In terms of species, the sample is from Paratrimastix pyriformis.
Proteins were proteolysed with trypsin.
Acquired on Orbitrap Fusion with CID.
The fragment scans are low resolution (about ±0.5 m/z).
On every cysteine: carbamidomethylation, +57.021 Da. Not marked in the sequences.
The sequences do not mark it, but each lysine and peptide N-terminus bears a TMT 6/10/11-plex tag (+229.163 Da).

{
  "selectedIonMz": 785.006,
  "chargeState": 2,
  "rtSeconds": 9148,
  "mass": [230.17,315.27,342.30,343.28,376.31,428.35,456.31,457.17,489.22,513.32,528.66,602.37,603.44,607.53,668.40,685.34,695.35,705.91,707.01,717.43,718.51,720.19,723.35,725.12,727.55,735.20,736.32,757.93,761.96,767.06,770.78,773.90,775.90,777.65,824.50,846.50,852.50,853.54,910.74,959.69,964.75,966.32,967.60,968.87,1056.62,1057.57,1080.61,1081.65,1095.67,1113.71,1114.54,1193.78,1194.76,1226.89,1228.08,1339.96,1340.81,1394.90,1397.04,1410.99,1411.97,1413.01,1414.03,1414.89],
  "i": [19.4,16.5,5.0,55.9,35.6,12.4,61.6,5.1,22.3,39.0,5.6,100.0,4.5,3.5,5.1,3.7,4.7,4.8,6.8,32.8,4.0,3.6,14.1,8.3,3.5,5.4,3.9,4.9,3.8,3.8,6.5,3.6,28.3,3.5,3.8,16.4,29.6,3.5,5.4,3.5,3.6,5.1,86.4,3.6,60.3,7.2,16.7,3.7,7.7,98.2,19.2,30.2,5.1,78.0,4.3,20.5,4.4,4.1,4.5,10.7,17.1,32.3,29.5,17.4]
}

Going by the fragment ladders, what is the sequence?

The neutral mass calculated from the precursor m/z 785.006 and charge 2+ is 1567.997 Da.

y ions: C-terminus first, starting mass water plus a proton (19.018):
y1 376.31: +357.29 = K(+229.16)
y2 489.22: +112.91 = L/I
y3 602.37: +113.15 = L/I
y4 717.43: +115.06 = D
y5 846.50: +129.07 = E
y6 959.69: +113.19 = L/I
y7 1056.62: +96.93 = P
y8 1113.71: +57.09 = G
y9 1226.89: +113.18 = L/I
Gap from the last y ion to MH+: 342.11 = L/I with the terminal +229.16

b series, read from the N-terminus, beginning at a proton (1.007):
b1 343.28: +342.27 = L/I with the terminal +229.16
b2 456.31: +113.03 = L/I
b3 513.32: +57.01 = G
b5 723.35: +210.03 = a gap that could be L/I + P
b6 852.50: +129.15 = E
b7 967.60: +115.10 = D
b8 1080.61: +113.01 = L/I
b9 1193.78: +113.17 = L/I
What is left from the last b ion to MH+ less water: 357.21 = K(+229.16)

Spectrum assigned to LLGPLEDILK (calc. 1567.995 Da). The ladders do not distinguish L from I.

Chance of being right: 0.99
Fragment ions: 602.37: y(3), 1113.71: y(8), 967.60: b(7), 1226.89: y(9), 456.31: b(2), 1056.62: y(7), 343.28: b(1), 513.32: b(3), 376.31: y(1), 717.43: y(4), 1193.78: b(9), 852.50: b(6), 775.90: parent-H2O^2, 489.22: y(2), 1114.54: y(8) isotope, 1080.61: b(8), 315.27: a(1), 846.50: y(5), 723.35: b(5), 428.35: a(2), 1095.67: y(8)-H2O, 1057.57: y(7) isotope, 1194.76: b(9) isotope, 457.17: b(2) isotope, 603.44: y(3) isotope, 1228.08: y(9) isotope, 718.51: y(4) isotope, 824.50: a(6), 1081.65: b(8) isotope, 853.54: b(6) isotope, 959.69: y(6)